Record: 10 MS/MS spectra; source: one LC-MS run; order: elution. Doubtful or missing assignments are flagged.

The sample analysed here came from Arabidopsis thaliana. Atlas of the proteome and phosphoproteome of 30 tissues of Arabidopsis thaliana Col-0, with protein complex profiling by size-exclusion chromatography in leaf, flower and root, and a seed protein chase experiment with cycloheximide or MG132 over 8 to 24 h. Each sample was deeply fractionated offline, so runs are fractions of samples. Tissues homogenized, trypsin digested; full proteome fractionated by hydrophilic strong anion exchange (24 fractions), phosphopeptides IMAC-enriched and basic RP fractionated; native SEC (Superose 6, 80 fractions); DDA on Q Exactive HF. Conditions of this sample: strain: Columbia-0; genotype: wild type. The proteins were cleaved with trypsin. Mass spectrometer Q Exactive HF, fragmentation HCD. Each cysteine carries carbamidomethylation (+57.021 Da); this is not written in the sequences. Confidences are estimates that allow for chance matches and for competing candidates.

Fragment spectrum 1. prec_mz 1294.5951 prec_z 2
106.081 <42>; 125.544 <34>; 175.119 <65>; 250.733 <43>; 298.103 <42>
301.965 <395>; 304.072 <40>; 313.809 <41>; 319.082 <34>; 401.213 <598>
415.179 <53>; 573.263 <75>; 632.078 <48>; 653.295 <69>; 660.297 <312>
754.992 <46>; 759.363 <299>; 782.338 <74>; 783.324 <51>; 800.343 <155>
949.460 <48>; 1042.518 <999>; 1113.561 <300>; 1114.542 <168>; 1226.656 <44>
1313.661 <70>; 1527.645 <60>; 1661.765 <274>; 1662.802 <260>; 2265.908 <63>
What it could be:
1) EGEVQQESSNGESLAPSVVSGDPER with an M+1 precursor (prob. 0.85)
What each peak is:
106.081 <42> "?"; 125.544 <34> "?"; 175.119 <65> "y_1"; 250.733 <43> "?"; 298.103 <42> "b_3-18"
301.965 <395> "?"; 304.072 <40> "?"; 313.809 <41> "?"; 319.082 <34> "?"; 401.213 <598> "y_3"
415.179 <53> "b_4"; 573.263 <75> "y_5"; 632.078 <48> "?"; 653.295 <69> "b_6-18"; 660.297 <312> "y_6"
754.992 <46> "?"; 759.363 <299> "y_7"; 782.338 <74> "b_7-18"; 783.324 <51> "b_7-17"; 800.343 <155> "b_7"
949.460 <48> "?"; 1042.518 <999> "y_10"; 1113.561 <300> "y_11"; 1114.542 <168> "?"; 1226.656 <44> "y_12"
1313.661 <70> "y_13"; 1527.645 <60> "b_15-18"; 1661.765 <274> "?"; 1662.802 <260> "?"; 2265.908 <63> "?"

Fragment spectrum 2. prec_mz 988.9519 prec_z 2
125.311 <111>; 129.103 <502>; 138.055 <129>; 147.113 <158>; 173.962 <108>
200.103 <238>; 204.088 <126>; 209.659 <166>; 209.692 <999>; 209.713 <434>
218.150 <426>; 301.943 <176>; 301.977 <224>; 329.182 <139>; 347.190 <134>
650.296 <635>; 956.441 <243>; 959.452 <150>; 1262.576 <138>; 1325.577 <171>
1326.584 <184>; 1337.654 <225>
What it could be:
1) KFMQDPM[Oxidation]EIYVDDEAK with an M+2 precursor (prob. 0.90)
What each peak is:
125.311 <111> "?"; 129.103 <502> "y_1-18"; 138.055 <129> "?"; 147.113 <158> "y_1"; 173.962 <108> "?"
200.103 <238> "?"; 204.088 <126> "?"; 209.659 <166> "?"; 209.692 <999> "?"; 209.713 <434> "?"
218.150 <426> "y_2"; 301.943 <176> "?"; 301.977 <224> "?"; 329.182 <139> "y_3-18"; 347.190 <134> "y_3"
650.296 <635> "b_5"; 956.441 <243> "?"; 959.452 <150> "?"; 1262.576 <138> "?"; 1325.577 <171> "y_11"
1326.584 <184> "y_11 iso1"; 1337.654 <225> "?"

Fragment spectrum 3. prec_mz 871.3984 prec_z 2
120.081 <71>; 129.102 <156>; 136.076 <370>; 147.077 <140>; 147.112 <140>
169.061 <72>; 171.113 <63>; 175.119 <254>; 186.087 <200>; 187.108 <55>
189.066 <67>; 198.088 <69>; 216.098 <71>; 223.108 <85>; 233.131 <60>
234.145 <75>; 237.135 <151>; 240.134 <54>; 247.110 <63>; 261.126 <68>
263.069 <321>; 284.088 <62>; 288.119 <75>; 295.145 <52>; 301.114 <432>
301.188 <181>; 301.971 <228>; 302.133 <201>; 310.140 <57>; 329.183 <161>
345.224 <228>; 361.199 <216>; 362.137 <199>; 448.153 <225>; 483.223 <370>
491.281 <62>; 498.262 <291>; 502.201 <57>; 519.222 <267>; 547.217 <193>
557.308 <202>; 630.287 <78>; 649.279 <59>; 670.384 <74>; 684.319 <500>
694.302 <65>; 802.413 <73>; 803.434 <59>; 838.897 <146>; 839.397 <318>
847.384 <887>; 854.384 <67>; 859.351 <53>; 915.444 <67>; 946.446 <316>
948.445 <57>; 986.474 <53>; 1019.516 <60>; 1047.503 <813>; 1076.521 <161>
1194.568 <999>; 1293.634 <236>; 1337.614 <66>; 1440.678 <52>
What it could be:
1) GQDM[Oxidation]VFTVYGEHWR with an M+1 precursor (prob. 0.99)
What each peak is:
120.081 <71> "imm. F"; 129.102 <156> "?"; 136.076 <370> "imm. Y"; 147.077 <140> "?"; 147.112 <140> "?"
169.061 <72> "b_2-17"; 171.113 <63> "?"; 175.119 <254> "y_1"; 186.087 <200> "b_2"; 187.108 <55> "?"
189.066 <67> "?"; 198.088 <69> "?"; 216.098 <71> "?"; 223.108 <85> "?"; 233.131 <60> "?"
234.145 <75> "?"; 237.135 <151> "?"; 240.134 <54> "?"; 247.110 <63> "internal M[Oxidation]V"; 261.126 <68> "?"
263.069 <321> "internal DM[Oxidation]"; 284.088 <62> "b_3-17"; 288.119 <75> "?"; 295.145 <52> "?"; 301.114 <432> "b_3"
301.188 <181> "?"; 301.971 <228> "?"; 302.133 <201> "?"; 310.140 <57> "?"; 329.183 <161> "?"
345.224 <228> "?"; 361.199 <216> "y_2"; 362.137 <199> "internal DM[Oxidation]V"; 448.153 <225> "b_4"; 483.223 <370> "b_5-64"
491.281 <62> "?"; 498.262 <291> "y_3"; 502.201 <57> "?"; 519.222 <267> "a_5"; 547.217 <193> "b_5"
557.308 <202> "?"; 630.287 <78> "b_6-64"; 649.279 <59> "?"; 670.384 <74> "?"; 684.319 <500> "y_5"
694.302 <65> "?"; 802.413 <73> "?"; 803.434 <59> "?"; 838.897 <146> "p-64(2+)"; 839.397 <318> "p-64(2+) iso1"
847.384 <887> "y_6"; 854.384 <67> "?"; 859.351 <53> "?"; 915.444 <67> "?"; 946.446 <316> "y_7"
948.445 <57> "?"; 986.474 <53> "?"; 1019.516 <60> "?"; 1047.503 <813> "y_8"; 1076.521 <161> "?"
1194.568 <999> "y_9"; 1293.634 <236> "y_10"; 1337.614 <66> "?"; 1440.678 <52> "y_11"

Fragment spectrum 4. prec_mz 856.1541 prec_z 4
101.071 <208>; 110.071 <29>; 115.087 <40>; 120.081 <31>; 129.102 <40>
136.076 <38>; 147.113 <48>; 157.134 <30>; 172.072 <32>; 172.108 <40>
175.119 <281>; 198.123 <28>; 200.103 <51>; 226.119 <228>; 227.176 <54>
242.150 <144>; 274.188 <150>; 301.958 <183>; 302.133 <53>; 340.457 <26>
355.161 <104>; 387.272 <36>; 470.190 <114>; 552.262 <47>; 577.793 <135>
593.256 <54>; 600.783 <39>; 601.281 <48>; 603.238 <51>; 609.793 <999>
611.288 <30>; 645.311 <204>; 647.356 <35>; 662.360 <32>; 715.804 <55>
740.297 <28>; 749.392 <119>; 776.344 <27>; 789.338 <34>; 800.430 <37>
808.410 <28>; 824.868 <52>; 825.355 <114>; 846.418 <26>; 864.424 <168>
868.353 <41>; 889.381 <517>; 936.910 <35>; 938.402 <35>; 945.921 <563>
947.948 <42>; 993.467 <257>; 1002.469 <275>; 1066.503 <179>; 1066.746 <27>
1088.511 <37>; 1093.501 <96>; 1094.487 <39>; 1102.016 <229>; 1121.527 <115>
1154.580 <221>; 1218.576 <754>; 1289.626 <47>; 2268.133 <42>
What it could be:
1) NMGYHHQPEHQAFAELLQAPQEDSQM[Oxidation]IVR with an M+1 precursor (prob. 0.98)
What each peak is:
101.071 <208> "imm. Q"; 110.071 <29> "imm. H"; 115.087 <40> "?"; 120.081 <31> "imm. F"; 129.102 <40> "?"
136.076 <38> "imm. Y"; 147.113 <48> "?"; 157.134 <30> "?"; 172.072 <32> "?"; 172.108 <40> "internal QA-28"
175.119 <281> "y_1"; 198.123 <28> "internal QP-28"; 200.103 <51> "internal QA"; 226.119 <228> "internal QP"; 227.176 <54> "internal LL"
242.150 <144> "internal LQ"; 274.188 <150> "y_2"; 301.958 <183> "?"; 302.133 <53> "?"; 340.457 <26> "?"
355.161 <104> "internal QPE"; 387.272 <36> "y_3"; 470.190 <114> "internal PQED"; 552.262 <47> "y_9-18(2+)"; 577.793 <135> "y_10-64(2+)"
593.256 <54> "b_15(3+)"; 600.783 <39> "y_10-18(2+)"; 601.281 <48> "y_10-17(2+)"; 603.238 <51> "b_5"; 609.793 <999> "y_10(2+)"
611.288 <30> "?"; 645.311 <204> "y_11(2+)"; 647.356 <35> "?"; 662.360 <32> "y_5"; 715.804 <55> "b_12(2+)"
740.297 <28> "b_6"; 749.392 <119> "y_6"; 776.344 <27> "?"; 789.338 <34> "b_13(2+)"; 800.430 <37> "y_7-64"
808.410 <28> "?"; 824.868 <52> "?"; 825.355 <114> "?"; 846.418 <26> "y_7-18"; 864.424 <168> "y_7"
868.353 <41> "b_7"; 889.381 <517> "b_15(2+)"; 936.910 <35> "b_16-18(2+)"; 938.402 <35> "?"; 945.921 <563> "b_16(2+)"
947.948 <42> "?"; 993.467 <257> "y_8"; 1002.469 <275> "b_17(2+)"; 1066.503 <179> "b_18(2+)"; 1066.746 <27> "?"
1088.511 <37> "?"; 1093.501 <96> "b_19-17(2+)"; 1094.487 <39> "?"; 1102.016 <229> "b_19(2+)"; 1121.527 <115> "y_9"
1154.580 <221> "y_10-64"; 1218.576 <754> "y_10"; 1289.626 <47> "y_11"; 2268.133 <42> "?"

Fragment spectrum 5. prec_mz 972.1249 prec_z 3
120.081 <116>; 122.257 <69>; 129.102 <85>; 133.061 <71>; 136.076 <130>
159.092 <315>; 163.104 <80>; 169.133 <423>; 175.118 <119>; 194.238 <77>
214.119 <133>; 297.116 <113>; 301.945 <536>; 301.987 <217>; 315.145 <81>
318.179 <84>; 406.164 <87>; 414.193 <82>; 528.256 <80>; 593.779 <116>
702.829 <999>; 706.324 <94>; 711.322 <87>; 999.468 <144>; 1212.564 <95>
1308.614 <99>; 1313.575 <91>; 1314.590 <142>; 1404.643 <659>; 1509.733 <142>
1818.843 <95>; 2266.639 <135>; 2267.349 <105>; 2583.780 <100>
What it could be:
1) TNM[Oxidation]LVHDTAWQPVPPEEFESSPVMR with an M+1 precursor (prob. 0.50)
2) TNM[Oxidation]LVHDTAWQ[Deamidated]PVPPEEFESSPVMR (prob. 0.10)
Deamidation and a 13C precursor both add about 1 Da.
What each peak is, taking the likeliest candidate:
120.081 <116> "imm. F"; 122.257 <69> "?"; 129.102 <85> "?"; 133.061 <71> "?"; 136.076 <130> "?"
159.092 <315> "imm. W"; 163.104 <80> "?"; 169.133 <423> "?"; 175.118 <119> "y_1"; 194.238 <77> "?"
214.119 <133> "?"; 297.116 <113> "?"; 301.945 <536> "?"; 301.987 <217> "?"; 315.145 <81> "internal WQ"
318.179 <84> "?"; 406.164 <87> "internal EEF"; 414.193 <82> "b_7(2+)"; 528.256 <80> "?"; 593.779 <116> "?"
702.829 <999> "y_12(2+)"; 706.324 <94> "?"; 711.322 <87> "?"; 999.468 <144> "b_9"; 1212.564 <95> "?"
1308.614 <99> "?"; 1313.575 <91> "b_11"; 1314.590 <142> "b_11 iso1"; 1404.643 <659> "y_12"; 1509.733 <142> "b_13"
1818.843 <95> "?"; 2266.639 <135> "?"; 2267.349 <105> "?"; 2583.780 <100> "?"

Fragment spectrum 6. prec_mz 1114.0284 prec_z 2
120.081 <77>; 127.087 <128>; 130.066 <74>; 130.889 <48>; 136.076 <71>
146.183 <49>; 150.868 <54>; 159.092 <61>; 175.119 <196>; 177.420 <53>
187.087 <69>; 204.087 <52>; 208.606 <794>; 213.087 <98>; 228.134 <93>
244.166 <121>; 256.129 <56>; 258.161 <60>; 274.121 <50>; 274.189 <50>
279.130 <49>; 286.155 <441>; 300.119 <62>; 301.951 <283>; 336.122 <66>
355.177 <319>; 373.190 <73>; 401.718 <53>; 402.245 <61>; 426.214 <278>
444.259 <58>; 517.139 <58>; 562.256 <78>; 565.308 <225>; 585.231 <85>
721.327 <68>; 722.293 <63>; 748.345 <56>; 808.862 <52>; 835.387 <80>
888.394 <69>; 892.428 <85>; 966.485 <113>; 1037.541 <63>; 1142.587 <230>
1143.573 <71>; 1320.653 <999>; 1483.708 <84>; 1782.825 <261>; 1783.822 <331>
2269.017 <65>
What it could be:
1) VWSAPDSYPWACQIYQVR with an M+1 precursor (prob. 0.99)
What each peak is:
120.081 <77> "?"; 127.087 <128> "?"; 130.066 <74> "?"; 130.889 <48> "?"; 136.076 <71> "imm. Y"
146.183 <49> "?"; 150.868 <54> "?"; 159.092 <61> "imm. W"; 175.119 <196> "y_1"; 177.420 <53> "?"
187.087 <69> "?"; 204.087 <52> "?"; 208.606 <794> "?"; 213.087 <98> "internal PD"; 228.134 <93> "internal QV"
244.166 <121> "?"; 256.129 <56> "internal SAP"; 258.161 <60> "a_2"; 274.121 <50> "internal WS"; 274.189 <50> "y_2"
279.130 <49> "?"; 286.155 <441> "b_2"; 300.119 <62> "internal PDS"; 301.951 <283> "?"; 336.122 <66> "?"
355.177 <319> "b_3-18"; 373.190 <73> "b_3"; 401.718 <53> "?"; 402.245 <61> "y_3"; 426.214 <278> "b_4-18"
444.259 <58> "?"; 517.139 <58> "?"; 562.256 <78> "?"; 565.308 <225> "y_4"; 585.231 <85> "?"
721.327 <68> "?"; 722.293 <63> "?"; 748.345 <56> "?"; 808.862 <52> "?"; 835.387 <80> "?"
888.394 <69> "b_8-18"; 892.428 <85> "?"; 966.485 <113> "y_7"; 1037.541 <63> "?"; 1142.587 <230> "?"
1143.573 <71> "?"; 1320.653 <999> "y_10"; 1483.708 <84> "y_11"; 1782.825 <261> "y_14"; 1783.822 <331> "y_14 iso1"
2269.017 <65> "?"

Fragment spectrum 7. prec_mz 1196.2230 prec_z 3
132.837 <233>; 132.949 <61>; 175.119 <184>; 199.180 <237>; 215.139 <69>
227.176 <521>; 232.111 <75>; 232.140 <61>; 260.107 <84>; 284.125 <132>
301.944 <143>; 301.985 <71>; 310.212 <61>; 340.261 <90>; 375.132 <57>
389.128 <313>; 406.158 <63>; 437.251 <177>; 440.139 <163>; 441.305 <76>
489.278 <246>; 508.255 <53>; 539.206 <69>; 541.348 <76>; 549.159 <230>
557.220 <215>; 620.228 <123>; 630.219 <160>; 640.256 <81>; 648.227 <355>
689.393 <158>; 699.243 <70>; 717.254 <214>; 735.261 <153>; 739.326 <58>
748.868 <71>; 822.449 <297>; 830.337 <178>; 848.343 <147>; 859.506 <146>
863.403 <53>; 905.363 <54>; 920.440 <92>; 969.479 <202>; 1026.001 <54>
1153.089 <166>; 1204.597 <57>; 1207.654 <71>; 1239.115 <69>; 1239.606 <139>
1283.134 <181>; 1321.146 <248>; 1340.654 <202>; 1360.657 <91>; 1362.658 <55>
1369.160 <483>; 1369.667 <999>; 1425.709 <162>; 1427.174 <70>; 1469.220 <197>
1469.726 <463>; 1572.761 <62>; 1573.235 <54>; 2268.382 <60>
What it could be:
1) TGDDCVSIGDGTENLIVENVECGPGHGISIGSLGR with an M+2 precursor (prob. 0.90)
What each peak is:
132.837 <233> "?"; 132.949 <61> "?"; 175.119 <184> "y_1"; 199.180 <237> "internal LI-28"; 215.139 <69> "?"
227.176 <521> "internal LI"; 232.111 <75> "internal CV-28"; 232.140 <61> "y_2"; 260.107 <84> "internal CV"; 284.125 <132> "?"
301.944 <143> "?"; 301.985 <71> "?"; 310.212 <61> "?"; 340.261 <90> "?"; 375.132 <57> "internal DCV"
389.128 <313> "b_4"; 406.158 <63> "?"; 437.251 <177> "?"; 440.139 <163> "?"; 441.305 <76> "?"
489.278 <246> "y_5"; 508.255 <53> "?"; 539.206 <69> "?"; 541.348 <76> "?"; 549.159 <230> "b_5"
557.220 <215> "?"; 620.228 <123> "?"; 630.219 <160> "b_6-18"; 640.256 <81> "?"; 648.227 <355> "b_6"
689.393 <158> "y_7"; 699.243 <70> "?"; 717.254 <214> "b_7-18"; 735.261 <153> "b_7"; 739.326 <58> "?"
748.868 <71> "y_15(2+)"; 822.449 <297> "?"; 830.337 <178> "b_8-18"; 848.343 <147> "b_8"; 859.506 <146> "y_9"
863.403 <53> "?"; 905.363 <54> "b_9"; 920.440 <92> "?"; 969.479 <202> "y_19(2+)"; 1026.001 <54> "?"
1153.089 <166> "?"; 1204.597 <57> "?"; 1207.654 <71> "y_13"; 1239.115 <69> "?"; 1239.606 <139> "?"
1283.134 <181> "y_25(2+)"; 1321.146 <248> "?"; 1340.654 <202> "y_26(2+)"; 1360.657 <91> "y_27-17(2+)"; 1362.658 <55> "?"
1369.160 <483> "y_27(2+)"; 1369.667 <999> "y_27(2+) iso1"; 1425.709 <162> "y_28(2+)"; 1427.174 <70> "?"; 1469.220 <197> "y_29(2+)"
1469.726 <463> "y_29(2+) iso1"; 1572.761 <62> "?"; 1573.235 <54> "?"; 2268.382 <60> "?"

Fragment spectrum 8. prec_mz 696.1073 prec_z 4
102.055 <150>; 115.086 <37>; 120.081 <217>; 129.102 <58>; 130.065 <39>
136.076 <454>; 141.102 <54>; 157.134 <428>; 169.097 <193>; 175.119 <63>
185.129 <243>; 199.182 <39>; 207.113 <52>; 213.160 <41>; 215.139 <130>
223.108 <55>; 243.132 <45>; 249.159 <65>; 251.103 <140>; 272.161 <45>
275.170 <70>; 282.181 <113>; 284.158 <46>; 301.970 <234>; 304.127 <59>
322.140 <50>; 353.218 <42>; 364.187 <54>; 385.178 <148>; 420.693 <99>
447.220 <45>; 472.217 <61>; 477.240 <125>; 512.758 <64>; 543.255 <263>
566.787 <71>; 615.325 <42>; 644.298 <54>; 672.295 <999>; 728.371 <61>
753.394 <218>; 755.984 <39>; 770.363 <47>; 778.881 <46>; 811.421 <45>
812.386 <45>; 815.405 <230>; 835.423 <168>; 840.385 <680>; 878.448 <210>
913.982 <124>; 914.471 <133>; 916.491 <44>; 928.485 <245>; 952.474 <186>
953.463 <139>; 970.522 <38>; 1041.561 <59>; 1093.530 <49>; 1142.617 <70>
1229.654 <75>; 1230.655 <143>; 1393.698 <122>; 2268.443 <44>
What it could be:
1) RDAEAEPALASYLYSTILSHSSLER with an M+2 precursor (prob. 0.99)
What each peak is:
102.055 <150> "imm. E"; 115.086 <37> "?"; 120.081 <217> "?"; 129.102 <58> "?"; 130.065 <39> "?"
136.076 <454> "imm. Y"; 141.102 <54> "internal PA-28"; 157.134 <428> "internal AL-28"; 169.097 <193> "internal PA"; 175.119 <63> "y_1"
185.129 <243> "internal AL"; 199.182 <39> "?"; 207.113 <52> "?"; 213.160 <41> "?"; 215.139 <130> "internal TI"
223.108 <55> "internal SY-28"; 243.132 <45> "internal LE"; 249.159 <65> "?"; 251.103 <140> "internal SY"; 272.161 <45> "internal LAS"
275.170 <70> "?"; 282.181 <113> "internal PAL"; 284.158 <46> "?"; 301.970 <234> "?"; 304.127 <59> "internal ASY-18"
322.140 <50> "internal ASY"; 353.218 <42> "internal PALA"; 364.187 <54> "internal SYL"; 385.178 <148> "b_7(2+)"; 420.693 <99> "b_8(2+)"
447.220 <45> "?"; 472.217 <61> "b_4"; 477.240 <125> "b_9(2+)"; 512.758 <64> "b_10(2+)"; 543.255 <263> "b_5"
566.787 <71> "?"; 615.325 <42> "y_11(2+)"; 644.298 <54> "a_6"; 672.295 <999> "b_6"; 728.371 <61> "y_6"
753.394 <218> "y_13(2+)"; 755.984 <39> "?"; 770.363 <47> "?"; 778.881 <46> "?"; 811.421 <45> "?"
812.386 <45> "a_8"; 815.405 <230> "y_7"; 835.423 <168> "?"; 840.385 <680> "b_8"; 878.448 <210> "y_15(2+)"
913.982 <124> "y_16(2+)"; 914.471 <133> "?"; 916.491 <44> "?"; 928.485 <245> "y_8"; 952.474 <186> "?"
953.463 <139> "b_9"; 970.522 <38> "y_17(2+)"; 1041.561 <59> "y_9"; 1093.530 <49> "b_11-18"; 1142.617 <70> "y_10"
1229.654 <75> "y_11"; 1230.655 <143> "y_11 iso1"; 1393.698 <122> "?"; 2268.443 <44> "?"

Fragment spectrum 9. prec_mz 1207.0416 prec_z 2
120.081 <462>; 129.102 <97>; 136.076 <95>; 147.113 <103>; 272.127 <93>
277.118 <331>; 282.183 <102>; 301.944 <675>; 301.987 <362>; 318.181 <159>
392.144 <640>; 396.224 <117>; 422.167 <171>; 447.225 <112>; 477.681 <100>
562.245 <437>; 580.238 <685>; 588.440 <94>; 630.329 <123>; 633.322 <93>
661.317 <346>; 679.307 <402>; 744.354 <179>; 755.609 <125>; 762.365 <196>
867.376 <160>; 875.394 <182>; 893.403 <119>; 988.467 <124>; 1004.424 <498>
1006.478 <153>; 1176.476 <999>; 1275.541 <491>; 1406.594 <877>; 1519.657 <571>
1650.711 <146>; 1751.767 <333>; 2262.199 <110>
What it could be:
1) GIFEDVTMIMVGDHGMVGTCDK with an M+1 precursor (prob. 0.99)
What each peak is:
120.081 <462> "imm. F"; 129.102 <97> "y_1-18"; 136.076 <95> "?"; 147.113 <103> "y_1"; 272.127 <93> "?"
277.118 <331> "internal FE"; 282.183 <102> "?"; 301.944 <675> "?"; 301.987 <362> "?"; 318.181 <159> "b_3"
392.144 <640> "internal FED"; 396.224 <117> "?"; 422.167 <171> "y_3"; 447.225 <112> "b_4"; 477.681 <100> "?"
562.245 <437> "b_5"; 580.238 <685> "y_5"; 588.440 <94> "?"; 630.329 <123> "?"; 633.322 <93> "a_6"
661.317 <346> "b_6"; 679.307 <402> "y_6"; 744.354 <179> "b_7-18"; 755.609 <125> "?"; 762.365 <196> "b_7"
867.376 <160> "y_8"; 875.394 <182> "b_8-18"; 893.403 <119> "b_8"; 988.467 <124> "b_9-18"; 1004.424 <498> "y_9"
1006.478 <153> "b_9"; 1176.476 <999> "y_11"; 1275.541 <491> "y_12"; 1406.594 <877> "y_13"; 1519.657 <571> "y_14"
1650.711 <146> "y_15"; 1751.767 <333> "y_16"; 2262.199 <110> "?"

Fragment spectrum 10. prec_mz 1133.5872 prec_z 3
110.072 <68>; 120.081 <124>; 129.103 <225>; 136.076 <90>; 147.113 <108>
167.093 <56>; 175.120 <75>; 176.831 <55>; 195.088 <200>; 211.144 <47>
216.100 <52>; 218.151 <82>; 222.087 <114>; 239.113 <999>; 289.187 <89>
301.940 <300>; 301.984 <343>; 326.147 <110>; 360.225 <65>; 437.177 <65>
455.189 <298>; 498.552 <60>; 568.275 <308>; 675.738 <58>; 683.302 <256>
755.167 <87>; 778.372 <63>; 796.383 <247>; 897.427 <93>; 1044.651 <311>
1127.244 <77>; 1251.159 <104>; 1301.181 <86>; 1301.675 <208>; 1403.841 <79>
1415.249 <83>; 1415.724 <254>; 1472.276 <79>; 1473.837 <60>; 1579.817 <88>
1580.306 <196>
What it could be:
1) THSELDLTSQSDVESFFATEKPVYVILAAAK with an M+2 precursor (prob. 0.65)
2) THSELDLTSQ[Deamidated]SDVESFFATEKPVYVILAAAK with an M+1 precursor (prob. 0.25)
Deamidation and a 13C precursor both add about 1 Da.
What each peak is, taking the likeliest candidate:
110.072 <68> "imm. H"; 120.081 <124> "imm. F"; 129.103 <225> "y_1-18"; 136.076 <90> "imm. Y"; 147.113 <108> "y_1"
167.093 <56> "?"; 175.120 <75> "?"; 176.831 <55> "?"; 195.088 <200> "?"; 211.144 <47> "?"
216.100 <52> "internal SQ"; 218.151 <82> "y_2"; 222.087 <114> "?"; 239.113 <999> "b_2"; 289.187 <89> "y_3"
301.940 <300> "?"; 301.984 <343> "?"; 326.147 <110> "b_3"; 360.225 <65> "y_4"; 437.177 <65> "b_4-18"
455.189 <298> "b_4"; 498.552 <60> "?"; 568.275 <308> "b_5"; 675.738 <58> "?"; 683.302 <256> "b_6"
755.167 <87> "?"; 778.372 <63> "b_7-18"; 796.383 <247> "b_7"; 897.427 <93> "b_8"; 1044.651 <311> "y_10"
1127.244 <77> "p-17(3+)"; 1251.159 <104> "?"; 1301.181 <86> "y_24(2+)"; 1301.675 <208> "y_24(2+) iso1"; 1403.841 <79> "?"
1415.249 <83> "y_26(2+)"; 1415.724 <254> "?"; 1472.276 <79> "?"; 1473.837 <60> "?"; 1579.817 <88> "y_29(2+)"
1580.306 <196> "y_29(2+) iso1"